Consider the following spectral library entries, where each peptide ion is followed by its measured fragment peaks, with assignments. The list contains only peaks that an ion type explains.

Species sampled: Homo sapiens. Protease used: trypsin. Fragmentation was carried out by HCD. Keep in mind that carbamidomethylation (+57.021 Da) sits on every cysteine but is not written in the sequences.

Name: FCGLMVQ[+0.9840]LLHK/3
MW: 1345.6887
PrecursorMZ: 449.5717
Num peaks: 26
201.123 9 VQ[+0.9840]-CO internal
218.059 28 CG internal
229.119 10 VQ[+0.9840] internal
251.150 35 LH internal
266.161 41 y2-H2O
280.111 9 a2
284.171 96 y2
302.153 17 GLM internal
308.107 29 b2
331.143 71 CGL internal
364.233 17 LLH internal
365.128 65 b3
397.257 32 y3
435.250 18 y7^2
462.185 23 CGLM internal
478.211 50 b4
493.276 23 Q[+0.9840]LLH internal
510.340 56 y4
520.304 19 y9^2
581.259 20 a5
600.317 15 y10^2
609.252 24 b5
639.382 100 y5
738.450 89 y6
869.489 54 y7
982.573 12 y8
Probability correct: 0.99

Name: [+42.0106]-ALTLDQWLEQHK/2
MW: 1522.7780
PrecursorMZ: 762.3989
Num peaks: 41
110.072 8 Imm-H
129.102 8 y1-H2O
130.087 3 y1-NH3
147.113 7 y1
187.144 31 LT-CO internal
197.129 8 LT-H2O internal
215.139 22 LT internal
227.140 59 b2
229.120 4 LD internal
244.093 4 DQ internal
266.161 6 y2-H2O
284.170 27 y2
310.177 100 b3-H2O
328.186 70 b3
330.167 24 TLD internal
394.220 18 y3-H2O
395.205 17 y3-NH3
412.231 23 y3
423.259 35 b4-H2O
430.171 8 DQW internal
441.273 10 b4
443.251 6 LTLD internal
475.750 6 y7-H2O^2
476.237 6 y7-NH3^2
523.259 5 y4-H2O
541.272 45 y4
542.269 19 y8^2
598.807 6 y9^2
649.332 25 y10^2
654.361 40 y5
705.876 9 y11^2
753.891 17 p-NH3^2
840.433 47 y6
870.435 22 b7
950.489 6 y7-H2O
951.473 29 y7-NH3
968.498 21 y7
1066.504 8 y8-NH3
1083.523 87 y8
1196.615 34 y9
1297.657 25 y10
Probability correct: 0.99